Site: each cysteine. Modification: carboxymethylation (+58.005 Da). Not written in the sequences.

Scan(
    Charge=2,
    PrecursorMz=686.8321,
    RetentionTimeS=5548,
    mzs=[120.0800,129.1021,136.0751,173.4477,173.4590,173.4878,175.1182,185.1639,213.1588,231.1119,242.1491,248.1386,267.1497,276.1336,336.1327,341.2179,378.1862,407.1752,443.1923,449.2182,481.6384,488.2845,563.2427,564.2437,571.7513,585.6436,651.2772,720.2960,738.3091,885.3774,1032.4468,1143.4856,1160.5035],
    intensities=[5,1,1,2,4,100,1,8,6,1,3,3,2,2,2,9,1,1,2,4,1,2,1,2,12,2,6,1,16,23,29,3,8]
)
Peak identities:
175.12 → y1+ +R
336.13 → y2+ +C
449.22 → y3+ +I
564.24 → y4+ +D
651.28 → y5+ +S
738.31 → y6+ +S
885.38 → y7+ +F
443.19 → y7++
1032.45 → y8+ +F
1160.50 → y9+ +Q
213.16 → b2+ +VL
341.22 → b3+ +Q
488.28 → b4+ +F
720.30 → y6-H2O+
1143.49 → y9-NH3+
571.75 → y9-H2O++
185.16 → a2+
242.15 → internal-LQ
248.14 → internal-QF-CO
276.13 → internal-QF
120.08 → Imm-F
Leading candidate: VLQFFSSDICR (99%)
Modifications: only the fixed ones
Explained intensity: 55%
Measured neutral mass: 1371.650 Da

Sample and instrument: Material from Sus scrofa was analysed. Conditions of this sample: material: vocal fold; treatment: native (not decellularized). Digestion was done with trypsin. Spectra were acquired on Orbitrap Fusion.